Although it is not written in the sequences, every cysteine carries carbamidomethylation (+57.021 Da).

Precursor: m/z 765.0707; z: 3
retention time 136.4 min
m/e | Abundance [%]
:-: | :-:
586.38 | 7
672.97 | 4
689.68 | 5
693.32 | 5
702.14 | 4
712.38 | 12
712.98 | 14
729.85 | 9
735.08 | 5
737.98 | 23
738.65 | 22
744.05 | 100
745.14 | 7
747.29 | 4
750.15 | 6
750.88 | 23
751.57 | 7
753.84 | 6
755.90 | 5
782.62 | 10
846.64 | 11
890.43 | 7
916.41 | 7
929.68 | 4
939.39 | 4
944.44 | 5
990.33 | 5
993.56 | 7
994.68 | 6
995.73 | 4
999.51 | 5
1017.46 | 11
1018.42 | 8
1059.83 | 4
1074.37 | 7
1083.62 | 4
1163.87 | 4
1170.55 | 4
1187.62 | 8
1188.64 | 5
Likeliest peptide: [Carbamyl]-DRAEASNETIGLFGLLRM[Oxidation]LK
Estimated confidence: 75%
Also possible: none found
Assigned peaks:
- 744.05: b14-H2O²⁺
- 846.64: y7
- 1017.46: b9
- 1018.42: b9 13C
- 1187.62: b11
- 916.41: b8
- 586.38: b5
- 993.56: y8
- 689.68: y12²⁺
- 999.51: b9-H2O
- 1188.64: b11 13C
- 990.33: y18²⁺
- 1163.87: y10
- 1170.55: b11-NH3

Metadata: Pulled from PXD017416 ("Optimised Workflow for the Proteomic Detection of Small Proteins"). Species sampled: Bacillus subtilis subsp. subtilis str. 168. Conditions of this sample: strain: 168 trp+; material: cells; extract: Lys-C digest; method: LTQ Orbitrap Elite, CID. Fragmented by CID. The fragment scans are low resolution (about ±0.5 m/z).